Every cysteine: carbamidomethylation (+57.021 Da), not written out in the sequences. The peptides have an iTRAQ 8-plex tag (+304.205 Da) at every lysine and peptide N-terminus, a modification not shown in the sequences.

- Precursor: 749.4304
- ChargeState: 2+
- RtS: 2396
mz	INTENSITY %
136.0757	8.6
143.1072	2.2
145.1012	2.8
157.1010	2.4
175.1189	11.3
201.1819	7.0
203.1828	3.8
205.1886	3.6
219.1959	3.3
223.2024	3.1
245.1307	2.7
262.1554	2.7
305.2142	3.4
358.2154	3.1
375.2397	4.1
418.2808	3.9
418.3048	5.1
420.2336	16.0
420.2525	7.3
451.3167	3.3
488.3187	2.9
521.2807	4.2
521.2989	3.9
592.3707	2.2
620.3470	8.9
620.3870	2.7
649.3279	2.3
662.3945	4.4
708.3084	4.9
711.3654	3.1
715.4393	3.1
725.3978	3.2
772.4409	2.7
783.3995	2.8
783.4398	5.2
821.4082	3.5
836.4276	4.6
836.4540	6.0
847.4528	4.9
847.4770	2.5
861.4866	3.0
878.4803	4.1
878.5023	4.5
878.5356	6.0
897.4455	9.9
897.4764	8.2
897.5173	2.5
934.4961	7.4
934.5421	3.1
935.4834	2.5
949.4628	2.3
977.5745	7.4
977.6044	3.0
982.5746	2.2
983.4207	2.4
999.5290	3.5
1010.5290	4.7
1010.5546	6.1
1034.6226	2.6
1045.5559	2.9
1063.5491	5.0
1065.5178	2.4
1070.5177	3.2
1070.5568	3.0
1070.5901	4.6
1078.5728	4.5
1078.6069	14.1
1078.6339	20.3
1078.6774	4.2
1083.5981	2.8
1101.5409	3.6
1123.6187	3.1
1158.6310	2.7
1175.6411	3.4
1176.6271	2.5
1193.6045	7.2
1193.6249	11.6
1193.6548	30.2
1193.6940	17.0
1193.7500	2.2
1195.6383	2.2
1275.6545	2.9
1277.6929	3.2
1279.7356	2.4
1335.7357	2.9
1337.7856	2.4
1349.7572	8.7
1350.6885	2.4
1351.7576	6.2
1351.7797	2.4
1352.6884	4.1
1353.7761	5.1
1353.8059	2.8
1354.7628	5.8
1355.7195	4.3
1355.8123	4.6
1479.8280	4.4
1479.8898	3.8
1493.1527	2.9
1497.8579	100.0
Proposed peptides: {"DTVYNIILSR": 0.99}
Mods: only the fixed ones
Chemical formula: C60[13C]7H112N17[15N]O20
Error: -2.9 ppm
Explained intensity: 38%
Bond coverage: 9 of 9
Species: Felis catus
Neutral mass: 1496.846 Da
Stretches of unproven order: none
Peaks accounted for:
Y immonium: 136.0757
y1: 175.1189
y2: 262.1554
tag ion: 305.2142
y3-NH3: 358.2154
y3: 375.2397
b1: 420.2336
y4: 488.3187
b2: 521.2807
a3: 592.3707
b3: 620.3470
y6: 715.4393
y7-NH3: 861.4866
y7: 878.5023
b5: 897.4764
y8: 977.5745
b6: 1010.5546
y9: 1078.6339
b7: 1123.6187
precursor: 1497.8579

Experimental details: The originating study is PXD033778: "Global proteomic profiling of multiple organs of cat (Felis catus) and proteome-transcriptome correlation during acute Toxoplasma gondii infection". In terms of species, the sample is from Felis catus. Sample conditions: time: 7 days post-infection. Digestion protease: trypsin. Measured on TripleTOF 5600.